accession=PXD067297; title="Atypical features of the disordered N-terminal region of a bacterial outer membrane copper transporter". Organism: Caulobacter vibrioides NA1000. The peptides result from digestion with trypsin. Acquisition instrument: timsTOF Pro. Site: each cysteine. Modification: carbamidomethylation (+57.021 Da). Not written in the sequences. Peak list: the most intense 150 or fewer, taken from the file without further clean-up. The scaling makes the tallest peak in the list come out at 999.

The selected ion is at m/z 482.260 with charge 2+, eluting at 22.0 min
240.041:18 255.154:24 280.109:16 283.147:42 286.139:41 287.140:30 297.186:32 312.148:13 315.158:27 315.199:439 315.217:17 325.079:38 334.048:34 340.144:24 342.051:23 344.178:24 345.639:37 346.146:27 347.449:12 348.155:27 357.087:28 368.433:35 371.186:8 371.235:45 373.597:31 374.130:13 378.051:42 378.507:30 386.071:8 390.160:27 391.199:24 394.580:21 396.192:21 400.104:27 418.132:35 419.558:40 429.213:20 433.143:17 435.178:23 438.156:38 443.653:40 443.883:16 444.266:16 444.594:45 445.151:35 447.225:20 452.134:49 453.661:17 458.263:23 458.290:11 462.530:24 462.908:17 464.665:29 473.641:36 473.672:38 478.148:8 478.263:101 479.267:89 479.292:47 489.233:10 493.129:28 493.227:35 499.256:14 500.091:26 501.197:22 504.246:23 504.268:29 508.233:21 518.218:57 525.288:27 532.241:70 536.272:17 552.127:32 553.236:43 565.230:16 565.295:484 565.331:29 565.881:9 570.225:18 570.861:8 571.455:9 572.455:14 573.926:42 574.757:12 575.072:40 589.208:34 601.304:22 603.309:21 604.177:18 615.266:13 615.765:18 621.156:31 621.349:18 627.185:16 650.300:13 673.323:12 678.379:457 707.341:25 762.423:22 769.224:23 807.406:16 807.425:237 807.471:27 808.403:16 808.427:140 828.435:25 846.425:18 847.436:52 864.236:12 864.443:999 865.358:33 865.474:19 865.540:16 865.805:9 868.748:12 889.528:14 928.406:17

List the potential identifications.
  VGQ(+0.98)ISYPAK	confident

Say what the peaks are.
ion	m/z
b3	286.139
y3	315.199
internal SYP	348.155
y4	478.263
internal Q(+0.98)ISY	493.227
y5	565.295
y6	678.379
y7	807.425
y7 isotope	808.427
y8-H2O	846.425
y8	864.443

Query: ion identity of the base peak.
The signal at m/z 864.443 corresponds to y8, namely the last 8 residues (GQISYPAK), charge 1+.

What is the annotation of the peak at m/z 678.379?
The m/z 678.379 peak is y6, meaning the last 6 residues (ISYPAK), charge 1+.

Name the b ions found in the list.
b3.

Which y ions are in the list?
y3, y4, y5, y6, y7 and y8.